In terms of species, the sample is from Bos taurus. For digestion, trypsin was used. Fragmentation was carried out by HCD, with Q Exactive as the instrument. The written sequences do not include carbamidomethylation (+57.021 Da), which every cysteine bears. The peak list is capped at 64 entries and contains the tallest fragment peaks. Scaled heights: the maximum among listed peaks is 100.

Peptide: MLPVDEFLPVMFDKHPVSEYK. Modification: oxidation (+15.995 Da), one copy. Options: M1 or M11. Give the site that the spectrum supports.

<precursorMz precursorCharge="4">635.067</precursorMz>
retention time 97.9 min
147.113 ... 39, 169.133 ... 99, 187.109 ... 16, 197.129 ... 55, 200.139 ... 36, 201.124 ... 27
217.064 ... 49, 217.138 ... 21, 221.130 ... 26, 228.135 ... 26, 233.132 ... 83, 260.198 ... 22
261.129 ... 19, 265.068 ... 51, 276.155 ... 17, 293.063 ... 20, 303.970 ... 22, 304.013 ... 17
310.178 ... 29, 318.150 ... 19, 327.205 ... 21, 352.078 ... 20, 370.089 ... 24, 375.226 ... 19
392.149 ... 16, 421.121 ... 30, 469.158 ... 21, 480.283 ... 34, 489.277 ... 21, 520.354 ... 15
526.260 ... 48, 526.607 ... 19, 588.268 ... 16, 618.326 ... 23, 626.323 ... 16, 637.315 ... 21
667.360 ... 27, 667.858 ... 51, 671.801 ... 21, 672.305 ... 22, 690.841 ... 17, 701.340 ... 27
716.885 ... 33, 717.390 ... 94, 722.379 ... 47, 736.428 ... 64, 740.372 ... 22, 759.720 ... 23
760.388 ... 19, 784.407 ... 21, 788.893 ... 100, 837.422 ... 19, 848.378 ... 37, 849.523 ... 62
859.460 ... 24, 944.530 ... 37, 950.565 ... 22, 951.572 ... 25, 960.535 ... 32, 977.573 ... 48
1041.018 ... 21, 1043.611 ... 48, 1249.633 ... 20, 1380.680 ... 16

The ion evidence from y19+++ at 759.720, y13++ at 788.893 and b7 at 848.378 matches a modified M1 and not a modification on M11. M1 is the site: M[+15.9949]LPVDEFLPVMFDKHPVSEYK.

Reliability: 0.99
Fragment assignments: 147.113: y1, 197.129: b2-CH4SO, 233.132: a2, 261.129: b2, 310.178: y2, 392.149: int(DEF), 526.260: y4, 588.268: int(PVDEF), 690.841: y11++, 722.379: y6, 740.372: y12++, 759.720: y19+++, 788.893: y13++, 848.378: b7, 1041.018: y17++, 1249.633: y10, 1380.680: y11